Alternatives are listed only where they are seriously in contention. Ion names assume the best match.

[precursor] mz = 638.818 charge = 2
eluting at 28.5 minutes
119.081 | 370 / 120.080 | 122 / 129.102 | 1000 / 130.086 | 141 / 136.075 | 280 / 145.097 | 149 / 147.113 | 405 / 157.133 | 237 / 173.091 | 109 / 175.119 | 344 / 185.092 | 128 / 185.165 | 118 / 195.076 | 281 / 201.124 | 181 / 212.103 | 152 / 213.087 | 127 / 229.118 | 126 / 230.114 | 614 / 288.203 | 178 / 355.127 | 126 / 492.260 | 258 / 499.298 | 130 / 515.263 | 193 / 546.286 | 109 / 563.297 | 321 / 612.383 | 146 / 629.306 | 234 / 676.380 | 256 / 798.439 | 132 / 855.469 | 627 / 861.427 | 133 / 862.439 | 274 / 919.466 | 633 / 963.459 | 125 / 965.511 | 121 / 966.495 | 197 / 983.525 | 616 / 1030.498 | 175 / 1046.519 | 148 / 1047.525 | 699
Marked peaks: 175.119 y1+ +R | 288.203 y2+ +L | 492.260 y4+ +GM(ox) | 563.297 y5+ +A | 676.380 y6+ +L | 862.439 y8+ +GE | 919.466 y9+ +G | 1047.525 y10+ +Q | 230.114 b2+ +TQ | 499.298 y5-CH4SO+ | 612.383 y6-CH4SO+ | 855.469 y9-CH4SO+ | 983.525 y10-CH4SO+ | 1030.498 y10-NH3+ | 515.263 y10-H2O++ | 212.103 b2-H2O+ | 213.087 b2-NH3+
Peptide matches:
1. TQQGGELAGM(ox)LR (confidence 99%)
PTMs: oxidation on M10; Share of listed intensity explained: 54%; Bonds covered: 8 of 11; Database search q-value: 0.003; Neutral mass: 1275.621 Da

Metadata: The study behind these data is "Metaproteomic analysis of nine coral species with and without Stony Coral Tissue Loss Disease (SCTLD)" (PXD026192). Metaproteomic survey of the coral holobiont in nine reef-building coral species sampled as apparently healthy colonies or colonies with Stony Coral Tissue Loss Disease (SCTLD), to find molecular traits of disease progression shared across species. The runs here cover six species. Conditions of this sample: organism: Meandrina meandrites; material: coral nubbin (tissue with skeleton). enzyme=trypsin. The instrument used was Orbitrap Fusion Lumos.